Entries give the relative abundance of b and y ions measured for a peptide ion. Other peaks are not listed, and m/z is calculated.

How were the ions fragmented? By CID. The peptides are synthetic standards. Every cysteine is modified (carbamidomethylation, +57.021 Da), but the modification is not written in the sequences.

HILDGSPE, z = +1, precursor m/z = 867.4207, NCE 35
623.31[999] <b6> / 479.26[170] <b4> / 617.28[160] <y6> / 536.28[60] <b5> / 364.23[50] <b3> /
720.37[40] <b7> / 251.15[30] <b2> / 245.11[20] <y2> / 730.36[20] <y7>

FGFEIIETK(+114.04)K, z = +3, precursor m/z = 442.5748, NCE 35
594.29[999] <b5> / 619.34[929] <y4> / 423.26[579] <y6^2> / 490.30[490] <y3> / 561.31[360] <y8^2> /
366.72[270] <y5^2> / 590.31[260] <b9^2> / 707.38[210] <b6> / 481.21[180] <b4> / 732.43[110] <y5> /
205.10[100] <b2> / 310.17[90] <y4^2> / 389.25[90] <y2> / 245.65[50] <y3^2> / 487.78[50] <y7^2> /
836.42[40] <b7> / 352.17[30] <b3> / 845.51[30] <y6> / 974.55[20] <y7> / 147.11[10] <y1>

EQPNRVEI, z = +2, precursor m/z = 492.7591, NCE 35
364.21[999] <y6^2> / 727.41[979] <y6> / 427.21[300] <b7^2> / 258.11[220] <b2> / 261.14[130] <y2> /
428.24[110] <y7^2> / 360.21[100] <y3> / 516.31[90] <y4> / 355.16[80] <b3> / 362.69[70] <b6^2> /
724.37[70] <b6> / 853.42[50] <b7> / 469.20[20] <b4> / 630.36[20] <y5> / 258.66[10] <y4^2> /
625.31[10] <b5>

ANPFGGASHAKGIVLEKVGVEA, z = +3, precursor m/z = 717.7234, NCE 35
656.90[999] <y13^2> / 983.54[270] <y20^2> / 861.48[160] <y18^2> / 844.48[70] <y8> / 935.02[60] <y19^2> /
943.55[60] <y9> / 654.35[50] <b14^2> / 967.04[50] <b20^2> / 604.81[40] <b13^2> / 731.39[40] <y7> /
832.97[40] <y17^2> / 602.35[20] <y6> / 768.94[20] <y15^2> / 775.41[20] <b16^2> / 888.99[20] <b18^2> /
1113.65[20] <y11> / 548.27[10] <b12^2> / 702.32[10] <b8> / 839.38[10] <b9>

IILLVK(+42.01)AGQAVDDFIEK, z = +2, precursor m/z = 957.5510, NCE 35
1121.55[999] <y10> / 1192.58[629] <y11> / 766.36[589] <y6> / 936.47[519] <y8> / 793.55[470] <b7> /
1362.69[410] <y12> / 865.43[350] <y7> / 1148.74[340] <b11> / 1049.67[310] <b10> / 722.52[290] <b6> /
850.58[210] <b8> / 978.63[210] <b9> / 1064.53[180] <y9> / 787.92[160] <y14^2> / 651.33[140] <y5> /
1461.76[130] <y13> / 1638.95[120] <b15> / 536.31[110] <y4> / 552.41[110] <b5> / 389.24[100] <y3> /
681.85[100] <y12^2> / 1525.86[100] <b14> / 844.47[70] <y15^2> / 340.26[60] <b3> / 453.34[60] <b4> /
1263.77[60] <b12> / 1378.79[50] <b13> / 1767.99[50] <b16> / 1574.84[40] <y14> / 276.16[30] <y2> /
425.79[30] <b8^2> / 468.74[20] <y8^2> / 525.34[20] <b10^2> / 731.38[20] <y13^2> / 763.43[20] <b14^2> /
901.01[20] <y16^2> / 596.80[10] <y11^2> / 884.50[10] <b16^2>

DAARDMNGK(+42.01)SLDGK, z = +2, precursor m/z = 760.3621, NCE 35
1316.59[999] <b12> / 702.85[979] <y13^2> / 1001.45[380] <b9> / 1201.56[350] <b11> / 519.28[200] <y5> /
991.49[200] <y9> / 529.24[170] <b5> / 1088.48[160] <b10> / 746.40[130] <y7> / 774.32[130] <b7> /
319.16[120] <y3> / 1373.61[110] <b13> / 414.21[90] <b4> / 432.25[90] <y4> / 660.28[90] <b6> /
1106.51[90] <y10> / 667.33[80] <y12^2> / 860.45[70] <y8> / 553.76[50] <y10^2> / 631.81[50] <y11^2> /
831.34[50] <b8> / 501.23[40] <b9^2> / 689.38[40] <y6> / 658.80[30] <b12^2> / 258.11[20] <b3> /
544.74[20] <b10^2> / 687.31[20] <b13^2> / 1262.62[20] <y11> / 387.66[10] <b7^2> / 601.29[10] <b11^2>

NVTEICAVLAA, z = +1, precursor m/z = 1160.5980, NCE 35
1071.55[999] <b10> / 1000.51[470] <b9> / 887.43[350] <b8> / 788.36[30] <b7> / 717.40[20] <y7> /
557.29[10] <b5> / 604.31[10] <y6>

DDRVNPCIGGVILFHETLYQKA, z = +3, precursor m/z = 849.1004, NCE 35
1164.58[999] <b20^2> / 1100.55[589] <b19^2> / 1019.01[569] <b18^2> / 962.47[370] <b17^2> / 989.51[260] <y8> /
1136.57[250] <y9> / 911.95[230] <b16^2> / 1183.55[180] <b11> / 970.44[150] <b8> / 600.27[140] <b5> /
723.40[140] <y6> / 1084.48[130] <b10> / 648.82[120] <b12^2> / 1249.66[120] <y10> / 592.28[110] <b11^2> /
973.51[110] <y17^2> / 697.33[100] <b6> / 759.92[100] <y13^2> / 788.43[100] <y14^2> / 1296.64[100] <b12> /
509.27[90] <y4> / 542.75[90] <b10^2> / 705.36[90] <b13^2> / 778.90[90] <b14^2> / 622.36[80] <y5> /
625.33[80] <y10^2> / 495.26[70] <y8^2> / 568.79[70] <y9^2> / 731.41[70] <y12^2> / 1409.72[70] <b13> /
486.23[60] <b4> / 681.87[60] <y11^2> / 1362.74[60] <y11> / 485.72[50] <b8^2> / 857.36[50] <b7> /
1027.46[50] <b9> / 1030.54[50] <y18^2> / 1080.07[50] <y19^2> / 1556.79[50] <b14> / 346.21[30] <y3> /
514.23[30] <b9^2> / 1158.12[30] <y20^2> / 1228.62[30] <b21^2> / 300.64[20] <b5^2> / 387.16[20] <b3> /
429.18[20] <b7^2> / 1575.85[20] <y14> / 1518.83[10] <y13>

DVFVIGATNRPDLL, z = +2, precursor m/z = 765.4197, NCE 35
1073.57[999] <b10> / 956.52[929] <y9> / 457.27[569] <y4> / 699.87[569] <b13^2> / 461.24[460] <b4> /
1069.60[410] <y10> / 574.32[390] <b5> / 828.46[360] <y7> / 727.41[320] <y6> / 658.37[250] <y12^2> /
899.49[250] <y8> / 702.38[240] <b7> / 362.17[210] <b3> / 643.33[190] <b12^2> / 803.43[190] <b8> /
613.37[160] <y5> / 631.34[140] <b6> / 707.91[60] <y13^2> / 1168.67[60] <y11> / 584.84[50] <y11^2> /
537.29[40] <b10^2> / 1285.65[40] <b12> / 917.47[30] <b9> / 245.19[20] <y2> / 535.30[20] <y10^2> /
1315.74[20] <y12>

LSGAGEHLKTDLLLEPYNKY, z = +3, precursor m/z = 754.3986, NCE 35
789.43[999] <b15^2> / 684.34[739] <y5> / 724.91[460] <b14^2> / 668.37[440] <b13^2> / 976.51[390] <b18^2> /
926.46[370] <y7> / 1040.56[360] <b19^2> / 813.38[290] <y6> / 1031.04[240] <y18^2> / 919.49[190] <b17^2> /
611.82[150] <b12^2> / 555.28[120] <b11^2> / 967.01[120] <y16^2> / 1074.55[120] <y19^2> / 1039.55[110] <y8> /
837.96[90] <b16^2> / 765.39[70] <b8> / 873.97[60] <y14^2> / 1222.64[50] <b12> / 652.30[40] <b7> /
893.48[40] <b9> / 1109.56[40] <b11> / 1152.63[40] <y9> / 310.18[30] <y2> / 424.22[30] <y3> /
1335.73[30] <b13> / 342.67[20] <y5^2> / 587.28[20] <y4> / 634.33[20] <y10^2> / 805.45[20] <y13^2> /
938.50[20] <y15^2> / 1002.53[20] <y17^2> / 1448.81[20] <b14> / 1577.85[20] <b15> / 407.19[10] <y6^2> /
447.25[10] <b9^2> / 497.77[10] <b10^2> / 520.28[10] <y8^2> / 994.53[10] <b10> / 1267.66[10] <y10> /
1368.70[10] <y11>

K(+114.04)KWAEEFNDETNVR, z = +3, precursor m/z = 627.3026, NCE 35
517.26[999] <b7^2> / 489.28[969] <y4> / 618.32[809] <y5> / 733.35[789] <y6> / 696.31[669] <b10^2> /
847.39[649] <y7> / 574.28[559] <b8^2> / 497.73[410] <y8^2> / 388.23[340] <y3> / 886.44[330] <b6> /
443.72[310] <b6^2> / 746.84[260] <b11^2> / 853.39[260] <b13^2> / 757.40[250] <b5> / 424.20[200] <y7^2> /
557.32[190] <b3> / 1033.51[170] <b7> / 803.86[140] <b12^2> / 994.46[140] <y8> / 274.19[110] <y2> /
371.24[110] <b2> / 755.33[100] <y12^2> / 379.20[60] <b5^2> / 562.25[50] <y9^2> / 819.38[50] <y13^2> /
245.14[30] <y4^2> / 309.66[20] <y5^2> / 314.68[20] <b4^2> / 631.79[20] <b9^2> / 662.29[20] <y11^2> /
1123.50[10] <y9>

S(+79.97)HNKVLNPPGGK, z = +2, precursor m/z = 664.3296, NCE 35
455.26[999] <y5> / 569.30[929] <y6> / 873.40[559] <b7> / 580.83[420] <y11^2> / 646.27[300] <b5> /
437.20[260] <b7^2> / 682.39[190] <y7> / 781.46[190] <y8> / 909.55[150] <y9> / 1023.59[140] <y10> /
759.35[120] <b6> / 305.06[100] <b2> / 358.21[80] <y4> / 512.30[60] <y10^2> / 547.20[50] <b4> /
591.28[50] <b11^2> / 562.77[40] <b10^2> / 970.45[30] <b8> / 1181.55[30] <b11> / 261.16[20] <y3> /
419.11[20] <b3> / 534.26[20] <b9^2> / 1124.52[20] <b10> / 1067.50[10] <b9>

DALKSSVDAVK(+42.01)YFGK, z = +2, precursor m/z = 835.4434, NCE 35
1242.64[999] <y11> / 762.39[400] <b14^2> / 969.50[400] <y8> / 816.41[390] <b8> / 685.87[370] <y12^2> /
684.37[340] <y5> / 854.48[340] <y7> / 1155.60[340] <y10> / 986.52[250] <b10> / 514.27[230] <y4> /
777.93[220] <y14^2> / 742.41[210] <y13^2> / 1156.62[200] <b11> / 1068.57[180] <y9> / 783.44[160] <y6> /
660.35[120] <b12^2> / 1523.77[120] <b14> / 515.28[110] <b5> / 701.38[100] <b7> / 300.16[90] <b3> /
351.20[90] <y3> / 1370.73[90] <y12> / 887.45[80] <b9> / 578.31[60] <y10^2> / 1319.68[60] <b12> /
1466.75[60] <b13> / 602.31[50] <b6> / 428.25[40] <b4> / 621.82[40] <y11^2> / 408.71[30] <b8^2> /
444.23[30] <b9^2> / 578.81[30] <b11^2> / 427.74[20] <y7^2> / 485.26[20] <y8^2> / 493.76[20] <b10^2>

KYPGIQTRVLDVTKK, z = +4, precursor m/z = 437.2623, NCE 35
485.63[999] <y13^3> / 594.36[470] <y10^2> / 539.98[450] <y14^3> / 636.36[330] <b11^2> / 530.33[230] <y9^2> /
479.81[200] <y8^2> / 238.17[180] <y4^2> / 446.24[150] <b4> / 376.26[110] <y3> / 396.58[100] <y10^3> /
559.32[70] <b5> / 275.21[60] <y2> / 522.30[60] <b9^2> / 533.98[60] <b14^3> / 590.35[60] <y5> /
679.41[60] <y12^2> / 292.17[50] <b2> / 475.32[50] <y4> / 491.28[30] <b13^3> / 147.11[20] <y1> /
295.68[20] <y5^2> / 344.19[20] <b6^2> / 353.89[20] <y9^3> / 389.22[20] <b3> / 401.76[20] <y7^2> /
424.58[20] <b11^3> / 472.77[20] <b8^2> / 578.85[20] <b10^2> / 685.89[20] <b12^2> / 727.94[20] <y13^2> /
736.42[20] <b13^2> / 650.90[10] <y11^2>